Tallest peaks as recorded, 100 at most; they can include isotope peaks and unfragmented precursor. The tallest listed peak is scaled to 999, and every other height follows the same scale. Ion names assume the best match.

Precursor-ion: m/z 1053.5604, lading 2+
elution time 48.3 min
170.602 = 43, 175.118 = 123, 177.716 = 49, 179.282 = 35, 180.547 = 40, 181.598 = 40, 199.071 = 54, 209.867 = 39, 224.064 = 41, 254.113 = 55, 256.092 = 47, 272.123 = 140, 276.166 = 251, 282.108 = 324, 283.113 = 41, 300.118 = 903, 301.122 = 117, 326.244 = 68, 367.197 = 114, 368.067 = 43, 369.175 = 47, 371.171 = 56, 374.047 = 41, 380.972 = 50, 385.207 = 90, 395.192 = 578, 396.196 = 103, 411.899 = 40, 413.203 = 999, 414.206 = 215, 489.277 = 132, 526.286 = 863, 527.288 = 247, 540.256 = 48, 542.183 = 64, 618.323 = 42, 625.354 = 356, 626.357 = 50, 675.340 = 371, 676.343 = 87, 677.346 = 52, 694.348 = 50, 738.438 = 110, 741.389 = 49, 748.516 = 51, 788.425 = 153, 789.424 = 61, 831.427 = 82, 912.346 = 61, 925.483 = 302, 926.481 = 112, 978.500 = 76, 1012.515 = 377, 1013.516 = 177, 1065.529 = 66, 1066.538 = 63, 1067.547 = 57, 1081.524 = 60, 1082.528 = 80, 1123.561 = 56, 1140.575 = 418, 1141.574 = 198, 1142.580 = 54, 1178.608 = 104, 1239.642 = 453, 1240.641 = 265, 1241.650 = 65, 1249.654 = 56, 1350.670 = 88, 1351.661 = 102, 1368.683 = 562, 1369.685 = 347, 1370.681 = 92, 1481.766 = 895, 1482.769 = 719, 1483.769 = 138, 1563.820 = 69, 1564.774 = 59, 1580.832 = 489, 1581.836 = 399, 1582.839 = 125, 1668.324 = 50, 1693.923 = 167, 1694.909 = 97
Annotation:
mz,ion
175.118,y1
199.071,b2
272.123,a3
282.108,b3-H2O
283.113,b3-H2O isotope
300.118,b3
301.122,b3 isotope
326.244,internal-LLV
385.207,a4
395.192,b4-H2O
396.196,b4-H2O isotope
413.203,b4
414.206,b4 isotope
489.277,y4
526.286,b5
527.288,b5 isotope
618.323,y5
625.354,b6
626.357,b6 isotope
675.340,y6
676.343,y6 isotope
677.346,y6 2nd isotope
738.438,b7
741.389,y13²⁺
788.425,y7
789.424,y7 isotope
925.483,y8
926.481,y8 isotope
1012.515,y9
1013.516,y9 isotope
1140.575,y10
1141.574,y10 isotope
1142.580,y10 2nd isotope
1239.642,y11
1240.641,y11 isotope
1241.650,y11 2nd isotope
1350.670,y12-H2O
1351.661,y12-NH3
1368.683,y12
1369.685,y12 isotope
1370.681,y12 2nd isotope
1481.766,y13
1482.769,y13 isotope
1483.769,y13 2nd isotope
1563.820,y14-NH3
1580.832,y14
1581.836,y14 isotope
1582.839,y14 2nd isotope
1693.923,y15
Likeliest peptide: [+26.0157]-DGTLLVLEVQSHIGENTVR (confidence 90%)
Modifications: an acetaldehyde adduct on the N-terminus | Calculated mass: 2105.1117 Da | Precursor mass error: -2.6 ppm | Bond coverage: 15 of 18 | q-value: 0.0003 | Order not shown by the fragments: D1-G2, N16-V18

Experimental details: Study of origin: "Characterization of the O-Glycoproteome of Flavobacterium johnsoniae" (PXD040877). The analysed material came from Flavobacterium johnsoniae UW101. Recorded for this sample: strain: UW101; extract: SDS-PAGE gel bands, trypsin digest. Proteins were digested with trypsin. Run on Orbitrap Fusion Lumos.